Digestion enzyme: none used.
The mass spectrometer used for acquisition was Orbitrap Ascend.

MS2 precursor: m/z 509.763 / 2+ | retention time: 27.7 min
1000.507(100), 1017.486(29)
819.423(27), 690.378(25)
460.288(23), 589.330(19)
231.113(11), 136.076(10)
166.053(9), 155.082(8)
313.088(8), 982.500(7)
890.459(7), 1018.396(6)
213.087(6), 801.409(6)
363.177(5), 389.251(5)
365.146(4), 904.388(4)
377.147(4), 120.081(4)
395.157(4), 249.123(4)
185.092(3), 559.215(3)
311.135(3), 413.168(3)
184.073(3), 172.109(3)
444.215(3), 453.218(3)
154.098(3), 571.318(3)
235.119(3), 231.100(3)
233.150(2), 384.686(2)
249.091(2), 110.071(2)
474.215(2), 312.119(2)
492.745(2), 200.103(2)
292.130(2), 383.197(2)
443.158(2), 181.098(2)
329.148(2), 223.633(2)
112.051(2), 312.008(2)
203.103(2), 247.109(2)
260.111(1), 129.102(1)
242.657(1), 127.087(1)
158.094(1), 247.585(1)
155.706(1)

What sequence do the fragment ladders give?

Precursor at m/z 509.763 and 2+, hence neutral mass 1017.511 Da.

Start at 19.018 (water plus a proton) and follow the y series from the C-terminus:
y2 233.150: +214.132 = tentatively L/I + T, order unknown
y3 389.251: +156.101 = R
y4 460.288: +71.037 = A
y5 589.330: +129.042 = E
y6 690.378: +101.048 = T
y7 819.423: +129.045 = E
y8 890.459: +71.036 = A
Last y ion to whole peptide (MH+): 128.06 = Q

b ions in order from the N-terminus, measured from a proton (1.007):
b2 200.103: +199.096 = tentatively A + Q, order unknown
b3 329.148: +129.045 = E

Combined: QAETEAR(214.132 Da). These steps give only the mass of each gap.

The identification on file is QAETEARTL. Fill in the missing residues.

214.132 Da is TL, whose residues add up to 214.132.
Calculated mass 1017.509 Da; observed 1017.511 Da.

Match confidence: 99%
Annotated peaks:
- a_2, 172.109
- b_2, 200.103
- y_2, 233.150
- b_3-H2O, 311.135
- b_3-NH3, 312.119
- b_3, 329.148
- b_7-H2O 2+, 384.686
- y_3, 389.251
- b_4-NH3, 413.168
- b_8 2+, 444.215
- y_4, 460.288
- y_5-H2O, 571.318
- y_5, 589.330
- y_6, 690.378
- y_7-H2O, 801.409
- y_7, 819.423
- y_8, 890.459